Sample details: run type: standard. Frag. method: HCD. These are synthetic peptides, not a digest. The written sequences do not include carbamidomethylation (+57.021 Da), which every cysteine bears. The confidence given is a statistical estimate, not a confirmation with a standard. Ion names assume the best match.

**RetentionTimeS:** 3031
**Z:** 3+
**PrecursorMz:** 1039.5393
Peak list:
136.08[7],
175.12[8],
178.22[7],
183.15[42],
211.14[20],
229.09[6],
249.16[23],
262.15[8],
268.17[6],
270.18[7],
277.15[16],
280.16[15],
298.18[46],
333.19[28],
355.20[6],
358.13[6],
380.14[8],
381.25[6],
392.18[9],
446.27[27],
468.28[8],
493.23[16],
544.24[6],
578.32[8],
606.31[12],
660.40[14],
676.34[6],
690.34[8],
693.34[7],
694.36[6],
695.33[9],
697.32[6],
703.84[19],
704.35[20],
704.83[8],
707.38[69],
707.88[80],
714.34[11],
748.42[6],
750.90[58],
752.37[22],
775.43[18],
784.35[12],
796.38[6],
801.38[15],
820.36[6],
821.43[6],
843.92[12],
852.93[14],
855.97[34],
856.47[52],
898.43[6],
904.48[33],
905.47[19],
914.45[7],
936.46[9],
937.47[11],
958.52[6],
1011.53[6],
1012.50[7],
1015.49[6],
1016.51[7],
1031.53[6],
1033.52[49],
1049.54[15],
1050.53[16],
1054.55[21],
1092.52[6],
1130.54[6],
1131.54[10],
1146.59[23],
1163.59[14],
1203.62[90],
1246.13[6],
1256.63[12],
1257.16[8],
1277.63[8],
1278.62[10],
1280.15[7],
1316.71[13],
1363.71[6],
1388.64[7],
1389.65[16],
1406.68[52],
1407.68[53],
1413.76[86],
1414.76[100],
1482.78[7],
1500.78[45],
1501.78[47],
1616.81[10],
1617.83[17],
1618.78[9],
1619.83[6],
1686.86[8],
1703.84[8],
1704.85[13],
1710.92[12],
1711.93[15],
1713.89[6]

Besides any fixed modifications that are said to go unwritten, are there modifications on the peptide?
Negative.

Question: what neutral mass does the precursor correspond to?
3115.596 Da [(m/z − 1.00728) × 3].

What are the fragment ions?
y1 +R (175.12); y2 +S (262.15); y3 +A (333.19); y4 +I (446.27); y6 +TI (660.40); y7 +D (775.43); y8 +E (904.48); y9 +E (1033.52); y10 +L (1146.59); y11 +G (1203.62); y12 +I (1316.71); y13 +P (1413.76); y13^2 (707.38); y14 +S (1500.78); y14^2 (750.90); y16 +PI (1710.92); y16^2 (855.97); b2 +IY (277.15); b3 +D (392.18); b4 +T (493.23); b5 +L (606.31); b6 +S (693.34); b7 +K (821.43); b8 +D (936.46); b9 +L (1049.54); b10 +N (1163.59); b11 +N (1277.63); b12 +E (1406.68); b12^2 (703.84); b13^2 +P (752.37); b14 +I (1616.81); b15 +S (1703.84); y9-H2O (1015.49); y14-H2O (1482.78); b9-H2O (1031.53); b12-NH3 (1389.65); b12-NH3^2 (695.33); b15-NH3^2 (843.92); a2 (249.16); a5 (578.32); internal-PI-CO (183.15); internal-PI (211.14); internal-NN (229.09); internal-PIG (268.17); internal-PIS-H2O (280.16); internal-PIS (298.18); internal-SPIG (355.20); internal-YDT (380.14); internal-PIGL (381.25); imm. Y (136.08); b12^2 13C (704.35); y13^2 13C (707.88); y16^2 13C (856.47); b8 13C (937.47); b12 13C (1407.68); y13 13C (1414.76); y14 13C (1501.78); b15 13C (1704.85); y16 13C (1711.93)

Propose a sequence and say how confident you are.
IYDTLSKDLNNEPISPIGLEEDTIIASR
Confidence in the match: very high

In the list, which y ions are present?
y1, y2, y3, y4, y6, y7, y8, y9, y10, y11, y12, y13, y14 and y16.

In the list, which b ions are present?
b2, b3, b4, b5, b6, b7, b8, b9, b10, b11, b12, b13, b14 and b15.

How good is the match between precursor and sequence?
By calculation the m/z is 1039.5381, which means an error of +1.1 ppm.

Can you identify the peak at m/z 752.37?
You are looking at b13^2 at m/z 752.37, which corresponds to the first 13 residues (IYDTLSKDLNNEP), charge 2+.